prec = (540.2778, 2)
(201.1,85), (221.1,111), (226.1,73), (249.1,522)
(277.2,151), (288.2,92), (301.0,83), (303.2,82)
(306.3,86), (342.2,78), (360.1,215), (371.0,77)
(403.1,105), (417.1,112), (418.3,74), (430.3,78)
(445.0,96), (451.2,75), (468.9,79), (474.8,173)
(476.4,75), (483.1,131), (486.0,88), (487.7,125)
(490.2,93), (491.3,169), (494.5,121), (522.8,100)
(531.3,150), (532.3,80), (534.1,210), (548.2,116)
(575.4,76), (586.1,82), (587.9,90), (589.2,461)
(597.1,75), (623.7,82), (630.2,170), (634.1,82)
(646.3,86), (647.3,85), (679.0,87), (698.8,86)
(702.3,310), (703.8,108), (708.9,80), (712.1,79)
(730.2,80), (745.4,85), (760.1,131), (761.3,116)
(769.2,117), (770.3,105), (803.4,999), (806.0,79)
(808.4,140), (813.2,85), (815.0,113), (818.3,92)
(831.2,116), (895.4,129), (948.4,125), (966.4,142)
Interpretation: IYDRDELR (prob. 0.95)
Modified residues: none
Chemical formula: C46H74N14O16
Calculated mass: 1078.5407 Da
Precursor mass error: +0.3 ppm
Share of listed intensity explained: 28%
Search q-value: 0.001
Protein match: Gamma-crystallin B (CRYGB, P07316)
Precursor neutral mass: 1078.541 Da
Identified fragments:
(201.1,85) ?, (221.1,111) ?, (226.1,73) ?, (249.1,522) a2+
(277.2,151) b2+, (288.2,92) y2+, (301.0,83) ?, (303.2,82) ?
(306.3,86) ?, (342.2,78) ?, (360.1,215) ?, (371.0,77) ?
(403.1,105) ?, (417.1,112) y3+, (418.3,74) ?, (430.3,78) ?
(445.0,96) ?, (451.2,75) ?, (468.9,79) ?, (474.8,173) ?
(476.4,75) ?, (483.1,131) ?, (486.0,88) ?, (487.7,125) ?
(490.2,93) ?, (491.3,169) ?, (494.5,121) ?, (522.8,100) ?
(531.3,150) p-H2O++, (532.3,80) ?, (534.1,210) ?, (548.2,116) b4+
(575.4,76) ?, (586.1,82) ?, (587.9,90) ?, (589.2,461) ?
(597.1,75) ?, (623.7,82) ?, (630.2,170) ?, (634.1,82) ?
(646.3,86) b5-NH3+, (647.3,85) ?, (679.0,87) ?, (698.8,86) ?
(702.3,310) ?, (703.8,108) ?, (708.9,80) ?, (712.1,79) ?
(730.2,80) ?, (745.4,85) ?, (760.1,131) ?, (761.3,116) ?
(769.2,117) ?, (770.3,105) ?, (803.4,999) y6+, (806.0,79) ?
(808.4,140) ?, (813.2,85) ?, (815.0,113) ?, (818.3,92) ?
(831.2,116) ?, (895.4,129) ?, (948.4,125) ?, (966.4,142) y7+

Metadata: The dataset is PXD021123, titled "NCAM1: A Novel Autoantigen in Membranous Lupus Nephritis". Species sampled: Homo sapiens. Proteins were proteolysed with trypsin. Tandem mass spectra were obtained on Orbitrap Fusion Lumos. Low-resolution MS/MS; allow 0.5 m/z on fragment masses.